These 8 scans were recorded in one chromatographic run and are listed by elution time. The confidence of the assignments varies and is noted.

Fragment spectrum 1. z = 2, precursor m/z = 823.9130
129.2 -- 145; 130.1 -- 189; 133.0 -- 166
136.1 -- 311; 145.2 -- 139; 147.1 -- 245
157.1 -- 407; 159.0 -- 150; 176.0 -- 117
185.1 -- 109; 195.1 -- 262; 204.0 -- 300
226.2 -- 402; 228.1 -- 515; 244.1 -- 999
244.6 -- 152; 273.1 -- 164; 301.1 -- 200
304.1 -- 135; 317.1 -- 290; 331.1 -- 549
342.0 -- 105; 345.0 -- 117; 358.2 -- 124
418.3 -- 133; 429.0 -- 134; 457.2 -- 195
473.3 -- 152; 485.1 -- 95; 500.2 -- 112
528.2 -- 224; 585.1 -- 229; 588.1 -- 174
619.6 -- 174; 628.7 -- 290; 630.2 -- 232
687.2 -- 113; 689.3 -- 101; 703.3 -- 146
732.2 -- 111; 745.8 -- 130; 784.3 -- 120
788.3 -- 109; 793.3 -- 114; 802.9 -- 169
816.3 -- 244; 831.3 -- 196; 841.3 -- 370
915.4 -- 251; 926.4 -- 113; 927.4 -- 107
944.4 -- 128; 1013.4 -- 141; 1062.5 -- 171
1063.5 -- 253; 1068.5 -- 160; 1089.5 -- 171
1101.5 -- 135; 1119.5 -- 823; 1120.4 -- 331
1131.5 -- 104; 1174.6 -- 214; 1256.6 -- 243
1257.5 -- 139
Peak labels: 244.1 y(2), 1119.5 y(11), 331.1 y(3), 228.1 b(2), 157.1 b(1), 226.2 y(2)-H2O, 1120.4 y(11) iso1, 136.1 immonium Y, 915.4 y(9), 147.1 y(1), 816.3 y(8), 1256.6 y(12), 585.1 b(5), 528.2 b(4), 1174.6 b(10), 831.3 b(7), 130.1 y(1)-NH3, 1062.5 y(10), 473.3 y(5), 703.3 y(7), 1257.5 y(12) iso1, 944.4 b(8), 926.4 b(8)-H2O, 500.2 a(4), 732.2 b(6)
Suggested sequence: [Carbamyl]-IAYHGFVLDDAASPK [very likely]
Modifications: carbamylation on the N-terminus

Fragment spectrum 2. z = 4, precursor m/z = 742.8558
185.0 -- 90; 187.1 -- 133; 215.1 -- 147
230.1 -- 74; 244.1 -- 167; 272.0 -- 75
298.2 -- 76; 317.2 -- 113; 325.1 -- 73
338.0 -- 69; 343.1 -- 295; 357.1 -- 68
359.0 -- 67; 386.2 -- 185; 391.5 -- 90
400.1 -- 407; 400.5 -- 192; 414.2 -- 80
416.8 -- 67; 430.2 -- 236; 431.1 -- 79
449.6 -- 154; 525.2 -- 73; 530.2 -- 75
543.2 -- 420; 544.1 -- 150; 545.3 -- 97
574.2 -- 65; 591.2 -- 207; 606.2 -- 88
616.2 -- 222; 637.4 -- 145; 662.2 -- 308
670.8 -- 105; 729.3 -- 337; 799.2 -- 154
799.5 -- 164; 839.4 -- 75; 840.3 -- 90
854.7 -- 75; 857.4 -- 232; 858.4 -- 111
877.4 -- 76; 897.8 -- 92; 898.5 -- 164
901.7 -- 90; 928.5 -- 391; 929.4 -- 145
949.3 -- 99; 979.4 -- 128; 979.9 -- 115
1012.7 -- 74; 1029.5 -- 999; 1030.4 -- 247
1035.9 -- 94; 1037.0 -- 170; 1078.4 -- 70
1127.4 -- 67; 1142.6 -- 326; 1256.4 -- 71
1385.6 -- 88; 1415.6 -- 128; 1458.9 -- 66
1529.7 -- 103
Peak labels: 543.2 y(5), 400.1 b(6)++, 662.2 b(5), 591.2 b(4), 799.2 b(6), 449.6 b(7)++, 544.1 y(5) iso1, 637.4 y(11)++, 979.4 y(17)++, 317.2 y(3), 1035.9 y(18)++, 897.8 y(16)++, 839.4 b(14)-H2O++, 854.7 y(15)++, 272.0 y(5)++, 525.2 y(5)-H2O, 1256.4 y(11)-NH3, 1078.4 b(18)++, 574.2 b(4)-NH3
Suggested sequence: [Carbamyl]-FREDAHVLYSSEAFPTNFRDPEAAR [likely]

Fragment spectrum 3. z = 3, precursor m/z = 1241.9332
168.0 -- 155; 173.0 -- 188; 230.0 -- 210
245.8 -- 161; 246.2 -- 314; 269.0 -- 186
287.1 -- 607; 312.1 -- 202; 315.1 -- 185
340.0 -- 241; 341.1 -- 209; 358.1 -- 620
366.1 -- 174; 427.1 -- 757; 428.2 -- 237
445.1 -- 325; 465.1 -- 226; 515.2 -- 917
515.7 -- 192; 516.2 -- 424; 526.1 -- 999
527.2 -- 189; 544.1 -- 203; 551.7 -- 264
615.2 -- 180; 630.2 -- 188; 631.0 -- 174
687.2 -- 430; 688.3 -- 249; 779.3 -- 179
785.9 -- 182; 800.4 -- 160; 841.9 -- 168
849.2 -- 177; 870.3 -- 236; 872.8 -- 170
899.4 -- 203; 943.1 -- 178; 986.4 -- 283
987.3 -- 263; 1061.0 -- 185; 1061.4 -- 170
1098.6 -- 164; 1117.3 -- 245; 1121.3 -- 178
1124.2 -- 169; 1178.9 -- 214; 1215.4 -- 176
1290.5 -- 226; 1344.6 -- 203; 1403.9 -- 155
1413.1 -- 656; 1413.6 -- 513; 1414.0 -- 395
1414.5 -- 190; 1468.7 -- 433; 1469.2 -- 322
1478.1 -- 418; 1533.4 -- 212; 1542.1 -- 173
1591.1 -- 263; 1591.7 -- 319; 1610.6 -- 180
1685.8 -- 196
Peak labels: 526.1 b(6)-H2O, 515.2 y(5), 427.1 b(5)-H2O, 1413.1 y(26)++, 358.1 b(4), 287.1 b(3), 687.2 y(7), 445.1 b(5), 246.2 y(2), 986.4 y(10), 1591.1 y(29)++, 688.3 y(7) iso1, 340.0 b(4)-H2O, 428.2 b(5)-H2O iso1, 1178.9 y(22)++ or y(34)-H2O+++, 230.0 b(2), 899.4 b(17)++, 544.1 b(6), 1685.8 y(16), 527.2 b(6)-H2O iso1, 630.2 y(6), 173.0 b(1), 269.0 b(3)-H2O, 1061.0 y(29)+++, 785.9 y(15)++, 800.4 y(8), 1403.9 y(26)-H2O++
Suggested sequence: [Carbamyl]-EGGASVVQEPELEGSRQELDVEKVEGELGDGPDVK [very likely]
Modifications: carbamylation on the N-terminus

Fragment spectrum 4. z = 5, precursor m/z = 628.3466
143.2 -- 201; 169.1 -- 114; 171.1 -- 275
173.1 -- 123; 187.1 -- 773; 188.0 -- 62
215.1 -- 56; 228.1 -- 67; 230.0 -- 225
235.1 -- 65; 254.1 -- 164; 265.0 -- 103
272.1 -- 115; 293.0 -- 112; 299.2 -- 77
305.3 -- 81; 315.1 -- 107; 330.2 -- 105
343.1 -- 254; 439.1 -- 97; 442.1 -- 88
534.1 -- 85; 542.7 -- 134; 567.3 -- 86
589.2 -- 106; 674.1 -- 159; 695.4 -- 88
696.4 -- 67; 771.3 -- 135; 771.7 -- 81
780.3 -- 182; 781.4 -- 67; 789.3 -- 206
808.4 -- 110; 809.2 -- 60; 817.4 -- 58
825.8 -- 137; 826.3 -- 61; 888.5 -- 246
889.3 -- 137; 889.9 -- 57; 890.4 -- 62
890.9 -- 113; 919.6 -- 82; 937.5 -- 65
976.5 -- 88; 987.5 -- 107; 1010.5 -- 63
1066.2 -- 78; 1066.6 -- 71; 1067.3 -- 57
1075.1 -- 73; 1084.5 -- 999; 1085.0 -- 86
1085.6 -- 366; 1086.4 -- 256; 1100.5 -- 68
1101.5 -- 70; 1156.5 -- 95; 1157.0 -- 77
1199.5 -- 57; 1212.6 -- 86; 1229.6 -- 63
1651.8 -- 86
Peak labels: 1084.5 y(10), 171.1 b(2), 888.5 y(8), 230.0 y(2)-H2O, 789.3 y(7), 143.2 a(2), 254.1 b(3)-H2O, 674.1 y(19)+++, 825.8 y(15)++, 889.3 y(8) iso1, 542.7 y(10)++, 272.1 b(3), 808.4 b(9)-H2O, 987.5 y(9), 589.2 y(5), 1156.5 y(21)++, 442.1 y(4), 1212.6 y(11), 771.7 y(21)+++, 305.3 y(3), 1066.2 y(20)-H2O++, 1075.1 y(20)++, 1100.5 b(11)-H2O, 937.5 y(17)-H2O++, 1010.5 y(19)++, 809.2 b(9)-H2O iso1, 889.9 y(16)++
Suggested sequence: AVTLDGGLVYEAGLKPNNLKPVVAEFHGTK [near certain]
Modifications: none

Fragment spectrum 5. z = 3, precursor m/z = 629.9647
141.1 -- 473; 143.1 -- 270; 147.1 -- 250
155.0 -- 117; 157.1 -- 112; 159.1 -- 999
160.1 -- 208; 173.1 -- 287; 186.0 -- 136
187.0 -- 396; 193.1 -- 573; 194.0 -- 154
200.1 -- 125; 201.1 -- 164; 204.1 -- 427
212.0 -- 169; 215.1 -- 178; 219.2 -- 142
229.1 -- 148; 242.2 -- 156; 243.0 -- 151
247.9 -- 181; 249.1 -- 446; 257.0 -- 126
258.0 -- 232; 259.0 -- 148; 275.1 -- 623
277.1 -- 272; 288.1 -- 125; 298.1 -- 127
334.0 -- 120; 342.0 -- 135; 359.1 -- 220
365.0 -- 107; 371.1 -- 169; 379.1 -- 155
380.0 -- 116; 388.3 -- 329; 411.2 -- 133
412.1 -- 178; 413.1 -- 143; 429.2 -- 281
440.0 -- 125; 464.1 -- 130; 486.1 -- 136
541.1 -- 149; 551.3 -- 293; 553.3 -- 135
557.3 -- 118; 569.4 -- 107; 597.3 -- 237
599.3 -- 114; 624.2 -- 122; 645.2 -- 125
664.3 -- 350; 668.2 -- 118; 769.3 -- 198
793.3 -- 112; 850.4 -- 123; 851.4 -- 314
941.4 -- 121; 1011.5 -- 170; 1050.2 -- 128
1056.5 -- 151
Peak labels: 159.1 a(2), 275.1 y(3), 204.1 y(2), 187.0 b(2), 664.3 y(6), 388.3 y(4), 851.4 y(16)++, 551.3 y(5), 147.1 y(1), 258.0 b(3), 1056.5 y(10), 624.2 precursor-H2O+++
Suggested sequence: GEADAM[Carbamidomethyl]SLDGGYLYIAGK [long shot]; GEAD[Carbamidomethyl]AMSLDGGYLYIAGK [long shot]; GEADAMSLD[Carbamidomethyl]GGYLYIAGK [long shot]
Too few site-determining ions to place the modification firmly.

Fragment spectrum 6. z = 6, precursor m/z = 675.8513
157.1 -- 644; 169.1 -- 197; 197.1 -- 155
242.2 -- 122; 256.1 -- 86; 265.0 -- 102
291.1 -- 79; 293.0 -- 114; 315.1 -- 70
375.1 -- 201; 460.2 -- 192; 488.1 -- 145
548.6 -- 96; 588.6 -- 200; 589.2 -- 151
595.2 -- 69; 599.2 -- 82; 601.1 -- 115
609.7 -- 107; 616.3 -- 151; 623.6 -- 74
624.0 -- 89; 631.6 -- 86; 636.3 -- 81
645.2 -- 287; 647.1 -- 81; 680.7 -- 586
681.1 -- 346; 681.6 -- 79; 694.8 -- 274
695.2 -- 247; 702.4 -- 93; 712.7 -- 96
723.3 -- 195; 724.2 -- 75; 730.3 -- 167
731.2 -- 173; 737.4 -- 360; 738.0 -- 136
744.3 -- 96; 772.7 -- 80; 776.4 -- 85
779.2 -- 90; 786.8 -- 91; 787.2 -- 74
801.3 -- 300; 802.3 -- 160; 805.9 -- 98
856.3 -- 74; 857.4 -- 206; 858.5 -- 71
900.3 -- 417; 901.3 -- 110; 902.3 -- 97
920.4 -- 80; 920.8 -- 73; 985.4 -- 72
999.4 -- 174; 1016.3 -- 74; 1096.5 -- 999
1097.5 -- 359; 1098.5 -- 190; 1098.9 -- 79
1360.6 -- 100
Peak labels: 1096.5 y(10), 157.1 a(2), 900.3 y(8), 737.4 y(20)+++, 1097.5 y(10) iso1, 801.3 y(7), 999.4 y(9), 730.3 y(6), 802.3 y(7) iso1, 601.1 y(5), 901.3 y(8) iso1, 548.6 y(10)++, 779.2 b(8), 256.1 b(3), 636.3 a(7), 920.4 y(16)++, 291.1 y(3), 856.3 y(15)++, 920.8 b(18)++, 985.4 b(19)++
Suggested sequence: AIAAHEADAVM[Carbamidomethyl]VDGGLVYEAGLKPYNLKPVVAEFYGSK [long shot]; [Carbamidomethyl]-AIAAHEADAVMVDGGLVYEAGLKPYNLKPVVAEFYGSK [long shot]
Too few site-determining ions to place the modification firmly.

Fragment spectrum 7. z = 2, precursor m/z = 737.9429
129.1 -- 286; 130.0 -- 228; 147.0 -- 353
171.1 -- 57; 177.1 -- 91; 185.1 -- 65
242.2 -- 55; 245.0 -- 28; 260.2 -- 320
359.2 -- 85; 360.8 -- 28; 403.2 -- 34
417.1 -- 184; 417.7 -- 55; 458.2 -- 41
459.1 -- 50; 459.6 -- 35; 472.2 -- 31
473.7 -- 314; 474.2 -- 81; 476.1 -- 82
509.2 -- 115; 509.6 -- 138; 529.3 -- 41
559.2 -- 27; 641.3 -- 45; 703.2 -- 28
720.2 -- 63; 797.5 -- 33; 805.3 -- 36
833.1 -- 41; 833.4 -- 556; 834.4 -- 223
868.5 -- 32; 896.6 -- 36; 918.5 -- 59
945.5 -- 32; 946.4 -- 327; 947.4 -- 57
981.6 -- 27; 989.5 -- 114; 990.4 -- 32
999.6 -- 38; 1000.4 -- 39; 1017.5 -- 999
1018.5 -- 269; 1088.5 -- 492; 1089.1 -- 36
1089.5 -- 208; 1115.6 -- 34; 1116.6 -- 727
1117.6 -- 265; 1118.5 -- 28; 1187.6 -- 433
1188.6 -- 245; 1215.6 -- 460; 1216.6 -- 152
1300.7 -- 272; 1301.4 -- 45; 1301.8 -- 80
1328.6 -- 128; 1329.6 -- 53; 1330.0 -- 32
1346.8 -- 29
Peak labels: 1017.5 b(8), 1116.6 b(9), 833.4 b(6), 1215.6 b(10), 1187.6 a(10), 147.0 y(1), 946.4 b(7), 260.2 y(2), 473.7 b(7)++, 129.1 y(1)-H2O, 1300.7 a(11), 1018.5 b(8) iso1, 1117.6 b(9) iso1, 834.4 b(6) iso1, 417.1 b(6)++, 1216.6 b(10) iso1, 1328.6 b(11), 509.2 b(8)++, 989.5 a(8), 177.1 a(1), 359.2 y(3), 476.1 b(3), 720.2 b(5), 918.5 a(7), 947.4 b(7) iso1, 242.2 y(2)-H2O, 1329.6 b(11) iso1, 459.1 b(3)-NH3, 529.3 y(5), 458.2 b(3)-H2O, 1000.4 b(8)-NH3, 999.6 y(9), 805.3 a(6), 703.2 b(5)-NH3, 981.6 y(9)-H2O
Suggested sequence: [Carbamidomethyl]-FDRPFLIAVVLK [toss-up]; FD[Carbamidomethyl]RPFLIAVVLK [long shot]
Too few site-determining ions to place the modification firmly.

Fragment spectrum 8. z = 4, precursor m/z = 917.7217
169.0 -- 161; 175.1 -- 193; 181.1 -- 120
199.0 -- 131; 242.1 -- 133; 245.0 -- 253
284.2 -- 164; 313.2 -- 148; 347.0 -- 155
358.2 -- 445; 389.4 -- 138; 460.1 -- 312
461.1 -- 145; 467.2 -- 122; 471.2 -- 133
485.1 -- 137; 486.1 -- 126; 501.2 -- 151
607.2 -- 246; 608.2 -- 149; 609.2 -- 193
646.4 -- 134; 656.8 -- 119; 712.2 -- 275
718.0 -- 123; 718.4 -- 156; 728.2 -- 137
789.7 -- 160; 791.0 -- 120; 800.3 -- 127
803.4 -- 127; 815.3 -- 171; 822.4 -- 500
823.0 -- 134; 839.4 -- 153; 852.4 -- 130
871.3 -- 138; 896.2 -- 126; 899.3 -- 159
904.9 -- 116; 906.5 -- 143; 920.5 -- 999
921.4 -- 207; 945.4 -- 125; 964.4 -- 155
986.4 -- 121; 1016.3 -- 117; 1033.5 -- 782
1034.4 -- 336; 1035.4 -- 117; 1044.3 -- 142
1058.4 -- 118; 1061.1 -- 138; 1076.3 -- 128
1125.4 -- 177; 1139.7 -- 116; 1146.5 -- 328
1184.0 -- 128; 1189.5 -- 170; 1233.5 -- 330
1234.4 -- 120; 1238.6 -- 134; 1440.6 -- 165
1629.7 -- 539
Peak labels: 920.5 y(17)-NH3++ or y(17)-H2O++, 1033.5 y(9), 1629.7 y(15), 822.4 y(7), 358.2 b(3), 1034.4 y(9) iso1, 1233.5 y(11), 1146.5 y(10), 460.1 y(4), 712.2 b(6), 607.2 y(5), 175.1 y(1), 815.3 y(15)++, 1189.5 b(10), 899.3 b(8)-NH3, 347.0 y(3), 906.5 b(16)++, 471.2 b(4), 1076.3 b(9), 1184.0 y(22)++, 986.4 y(27)+++, 1234.4 y(11) iso1, 1058.4 b(9)-H2O
Suggested sequence: LPM[Oxidation]IQLGFC[Carbamidomethyl]IIHAEN[Deamidated]GVKPEGLSLNPSQFLGDR [likely]

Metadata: The protein sample was treated with trypsin for digestion. Fragmented by HCD. Fragment m/z values are accurate only to about 0.5.